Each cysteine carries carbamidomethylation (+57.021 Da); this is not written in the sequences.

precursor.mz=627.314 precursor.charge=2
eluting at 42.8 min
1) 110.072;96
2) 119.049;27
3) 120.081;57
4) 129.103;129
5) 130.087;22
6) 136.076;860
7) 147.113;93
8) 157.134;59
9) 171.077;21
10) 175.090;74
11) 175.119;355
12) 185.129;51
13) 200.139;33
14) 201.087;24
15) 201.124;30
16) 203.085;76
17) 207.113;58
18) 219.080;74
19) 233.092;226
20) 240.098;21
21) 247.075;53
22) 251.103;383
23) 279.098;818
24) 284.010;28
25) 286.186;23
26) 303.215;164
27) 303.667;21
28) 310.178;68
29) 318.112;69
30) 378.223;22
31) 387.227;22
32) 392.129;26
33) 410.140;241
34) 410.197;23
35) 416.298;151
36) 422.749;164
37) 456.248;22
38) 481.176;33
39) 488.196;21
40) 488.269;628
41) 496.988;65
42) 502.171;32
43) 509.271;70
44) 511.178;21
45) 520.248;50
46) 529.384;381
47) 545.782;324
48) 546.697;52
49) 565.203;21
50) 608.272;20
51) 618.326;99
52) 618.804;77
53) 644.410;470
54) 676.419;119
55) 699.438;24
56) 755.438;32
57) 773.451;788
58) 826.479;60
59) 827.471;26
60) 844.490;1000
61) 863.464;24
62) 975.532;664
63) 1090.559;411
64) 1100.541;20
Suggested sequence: YDMAEDLLKR, probability 99%
Mods: none
Theoretical neutral mass: 1252.6122 Da
Backbone bonds with an ion: 9 of 9
From protein: Tetratricopeptide repeat protein 21B (TTC21B, Q7Z4L5)
Residues: 1213-1222
Taxon: Homo sapiens
Precursor neutral mass: 1252.613 Da
Residues the ladder does not order: none
Ions assigned: immonium Y 136.076; internal-MA-CO 175.090; y1 175.119; internal-AE 201.087; internal-MA 203.085; internal-DM-CO 219.080; internal-DM 247.075; a2 251.103; b2 279.098; y2-NH3 286.186; y2 303.215; internal-DMA 318.112; y6-H2O++ 378.223; y6++ 387.227; b3-H2O 392.129; b3 410.140; y3 416.298; y7++ 422.749; b4 481.176; y8++ 488.269; y4 529.384; y9++ 545.782; prec-NH3++ 618.804; y5 644.410; y6-H2O 755.438; y6 773.451; y7-H2O 826.479; y7-NH3 827.471; y7 844.490; y8 975.532; y9 1090.559

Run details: The material is from Homo sapiens. Protein digestion was performed with trypsin. Fragmentation mode: HCD.